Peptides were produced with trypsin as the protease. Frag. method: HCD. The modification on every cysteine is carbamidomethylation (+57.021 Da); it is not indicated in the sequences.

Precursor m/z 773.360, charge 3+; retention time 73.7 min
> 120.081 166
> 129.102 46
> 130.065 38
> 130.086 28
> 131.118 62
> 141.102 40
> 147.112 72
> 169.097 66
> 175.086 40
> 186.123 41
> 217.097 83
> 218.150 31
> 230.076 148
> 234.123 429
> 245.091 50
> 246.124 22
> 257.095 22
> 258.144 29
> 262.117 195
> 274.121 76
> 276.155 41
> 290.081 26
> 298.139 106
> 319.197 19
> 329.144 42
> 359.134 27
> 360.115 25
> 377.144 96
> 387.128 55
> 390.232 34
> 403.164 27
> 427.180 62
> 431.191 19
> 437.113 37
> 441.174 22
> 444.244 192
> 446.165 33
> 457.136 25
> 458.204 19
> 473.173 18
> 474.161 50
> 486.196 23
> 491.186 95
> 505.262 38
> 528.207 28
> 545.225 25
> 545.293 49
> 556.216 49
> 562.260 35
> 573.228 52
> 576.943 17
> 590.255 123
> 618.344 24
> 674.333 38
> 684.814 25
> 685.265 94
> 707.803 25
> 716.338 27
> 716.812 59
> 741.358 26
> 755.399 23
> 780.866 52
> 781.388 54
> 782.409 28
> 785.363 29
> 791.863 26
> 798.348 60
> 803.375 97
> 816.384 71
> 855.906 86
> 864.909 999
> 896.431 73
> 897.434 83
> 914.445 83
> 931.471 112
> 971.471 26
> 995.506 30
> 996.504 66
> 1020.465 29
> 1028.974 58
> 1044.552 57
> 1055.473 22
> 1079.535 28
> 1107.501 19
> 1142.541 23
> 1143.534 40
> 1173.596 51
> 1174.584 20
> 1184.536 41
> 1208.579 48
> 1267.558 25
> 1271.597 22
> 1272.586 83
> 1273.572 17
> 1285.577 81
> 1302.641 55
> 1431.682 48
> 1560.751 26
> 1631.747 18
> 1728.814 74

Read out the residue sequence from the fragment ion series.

For precursor m/z 773.360 and charge 3+: neutral mass 2317.058 Da.

y series, C-terminal end first, starting from the mass of water plus a proton (19.018):
y1 147.112: +128.094 = K
y2 276.155: +129.043 = E
y4 444.244: +168.089 = a gap that fits A + P (order open)
y5 545.293: +101.049 = T
y6 674.333: +129.040 = E
y7 803.375: +129.042 = E
y8 931.471: +128.096 = K
y9 1044.552: +113.081 = L/I
y10 1173.596: +129.044 = E
y11 1302.641: +129.045 = E
y12 1431.682: +129.041 = E
y14 1631.747: +200.065 = a gap that fits A + E (order open)
y15 1728.814: +97.067 = P
MH+ minus the last y ion: 589.25 = a gap (residues unknown)

Stepping through the b ions from the N-terminus, beginning from a proton (1.007):
b2 262.117: +261.110 = a gap that fits F + N (order open)
b3 377.144: +115.027 = D
b4 491.186: +114.042 = N
b5 590.255: +99.069 = V

Partial sequence: <261.110>DNVP<200.065>EEELKEET<168.089>EK. Each L may be isoleucine.

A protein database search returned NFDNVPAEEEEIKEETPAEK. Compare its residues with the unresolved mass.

NF accounts for the 261.110 gap (calc. 261.111).
AE accounts for the 200.065 gap (calc. 200.080).
PA accounts for the 168.089 gap (calc. 168.090).
The whole peptide comes to 2317.060 Da, against 2317.058 measured.

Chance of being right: 0.99
Assigned peaks: 120.081 = F immonium, 129.102 = y1-H2O, 130.086 = y1-NH3, 141.102 = PA-CO internal, 147.112 = y1, 169.097 = PA internal, 230.076 = DN internal, 234.123 = a2, 245.091 = b2-NH3, 258.144 = y2-H2O, 262.117 = b2, 276.155 = y2, 298.139 = PAE internal, 329.144 = DNV internal, 359.134 = b3-H2O, 360.115 = b3-NH3, 377.144 = b3, 427.180 = PAEE internal, 444.244 = y4, 473.173 = b4-H2O, 474.161 = b4-NH3, 491.186 = b4, 545.293 = y5, 562.260 = a5, 573.228 = b5-NH3, 590.255 = b5, 674.333 = y6, 685.265 = PAEEEE internal, 716.338 = y12^2+, 780.866 = y13^2+, 785.363 = y7-H2O, 803.375 = y7, 816.384 = y14^2+, 855.906 = y15-H2O^2+, 864.909 = y15^2+, 914.445 = y16^2+, 931.471 = y8, 971.471 = y17^2+, 1020.465 = y18-NH3^2+, 1028.974 = y18^2+, 1044.552 = y9, 1173.596 = y10, 1302.641 = y11, 1431.682 = y12, 1631.747 = y14, 1728.814 = y15